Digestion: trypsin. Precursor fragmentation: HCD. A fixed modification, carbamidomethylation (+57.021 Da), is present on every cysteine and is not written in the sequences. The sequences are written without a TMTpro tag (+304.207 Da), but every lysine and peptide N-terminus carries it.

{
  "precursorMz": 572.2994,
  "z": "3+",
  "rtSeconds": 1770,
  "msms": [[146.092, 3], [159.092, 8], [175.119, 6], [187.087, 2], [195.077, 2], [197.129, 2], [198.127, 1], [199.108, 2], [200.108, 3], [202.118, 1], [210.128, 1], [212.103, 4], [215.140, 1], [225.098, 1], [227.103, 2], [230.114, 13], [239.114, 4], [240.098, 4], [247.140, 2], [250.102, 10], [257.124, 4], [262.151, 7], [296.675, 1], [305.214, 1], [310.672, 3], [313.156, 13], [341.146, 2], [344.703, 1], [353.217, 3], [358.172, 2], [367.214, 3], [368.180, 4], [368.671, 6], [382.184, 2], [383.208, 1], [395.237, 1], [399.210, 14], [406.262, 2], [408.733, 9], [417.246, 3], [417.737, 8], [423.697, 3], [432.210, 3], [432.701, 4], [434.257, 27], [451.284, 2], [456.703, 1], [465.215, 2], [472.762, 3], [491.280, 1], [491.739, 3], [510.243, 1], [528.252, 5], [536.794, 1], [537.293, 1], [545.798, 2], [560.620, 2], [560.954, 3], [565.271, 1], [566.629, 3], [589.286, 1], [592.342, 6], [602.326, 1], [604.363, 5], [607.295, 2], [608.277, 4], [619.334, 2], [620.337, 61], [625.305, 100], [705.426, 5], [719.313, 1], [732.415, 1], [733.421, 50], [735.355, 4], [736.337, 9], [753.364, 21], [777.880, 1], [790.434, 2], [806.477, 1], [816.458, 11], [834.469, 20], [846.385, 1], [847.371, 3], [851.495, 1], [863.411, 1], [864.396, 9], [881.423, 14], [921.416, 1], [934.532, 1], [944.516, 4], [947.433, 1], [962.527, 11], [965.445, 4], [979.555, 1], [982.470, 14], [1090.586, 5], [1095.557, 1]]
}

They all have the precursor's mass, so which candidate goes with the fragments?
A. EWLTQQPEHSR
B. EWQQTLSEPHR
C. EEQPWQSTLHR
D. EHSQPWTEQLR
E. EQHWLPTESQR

A, namely EWLTQQPEHSR. Count of matched b and y ions: 18 for A, 7 for B, 2 for C, 2 for D and 2 for E.

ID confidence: 0.99
Explained peaks: W immonium = 159.09, y1 = 175.12, int(LT-18) = 197.13, int(PE-28) = 199.11, y3^2+ = 200.11, int(TQ-28) = 202.12, int(TQ-18) = 212.10, int(LT) = 215.14, int(HS) = 225.10, int(PE) = 227.10, int(TQ) = 230.11, int(QQ) = 257.12, y2 = 262.15, intact tag = 305.21, y5^2+ = 313.16, int(TQQ) = 358.17, y6-18^2+ = 368.18, y6-17^2+ = 368.67, y3-17 = 382.18, y3 = 399.21, a1 = 406.26, y7-18^2+ = 432.21, y7-17^2+ = 432.70, b1 = 434.26, y8^2+ = 491.74, y4-18 = 510.24, y4 = 528.25, p-17^3+ = 566.63, a2 = 592.34, b2-18 = 602.33, y5-18 = 607.30, y5-17 = 608.28, b2 = 620.34, y5 = 625.31, a3 = 705.43, b3 = 733.42, y6-18 = 735.36, y6-17 = 736.34, y6 = 753.36, a4 = 806.48, b4-18 = 816.46, b4 = 834.47, y7-18 = 863.41, y7-17 = 864.40, y7 = 881.42, a5 = 934.53, b5-18 = 944.52, b5 = 962.53, y8-17 = 965.45, y8 = 982.47, b6 = 1090.59, y9 = 1095.56